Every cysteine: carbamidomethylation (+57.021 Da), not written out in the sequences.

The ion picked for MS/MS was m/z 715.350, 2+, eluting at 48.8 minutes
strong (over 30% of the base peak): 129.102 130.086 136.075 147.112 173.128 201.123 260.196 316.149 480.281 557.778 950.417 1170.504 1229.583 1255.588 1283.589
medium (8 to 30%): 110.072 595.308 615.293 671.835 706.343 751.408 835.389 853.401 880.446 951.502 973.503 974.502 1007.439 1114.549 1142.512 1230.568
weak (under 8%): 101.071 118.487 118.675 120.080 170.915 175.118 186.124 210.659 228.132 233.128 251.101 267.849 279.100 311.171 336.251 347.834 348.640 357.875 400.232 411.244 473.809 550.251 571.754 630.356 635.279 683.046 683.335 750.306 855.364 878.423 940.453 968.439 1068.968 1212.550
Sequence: SLDYAERN[Deamidated]GYIK
Confidence in the match: 99%
Chemical formula: C63H96N16O22; Monoisotopic mass: 1428.6885 Da; Explained intensity: 78%; Cleavages seen: 10 of 11; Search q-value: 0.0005; Residues whose order the peaks leave open: Y4-A5
Peak annotations:
- 129.10: y1-H2O
- 130.09: y1-NH3
- 136.08: immonium Y
- 147.11: y1
- 173.13: a2
- 201.12: b2
- 260.20: y2
- 316.15: b3
- 480.28: y4
- 550.25: b5
- 557.78: y9^2+
- 595.31: y5
- 615.29: y10^2+
- 671.84: y11^2+
- 706.34: precursor-H2O^2+
- 751.41: y6
- 835.39: b7
- 880.45: y7
- 950.42: b8
- 1007.44: b9
- 1114.55: y9
- 1142.51: a10
- 1170.50: b10
- 1212.55: y10-NH3
- 1229.58: y10
- 1255.59: a11
- 1283.59: b11

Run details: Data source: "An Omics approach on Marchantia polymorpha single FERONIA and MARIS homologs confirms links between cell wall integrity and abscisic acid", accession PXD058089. The origin of the sample is Marchantia polymorpha. Cleaved with trypsin. Spectra were acquired by HCD fragmentation; the instrument was Q Exactive Plus.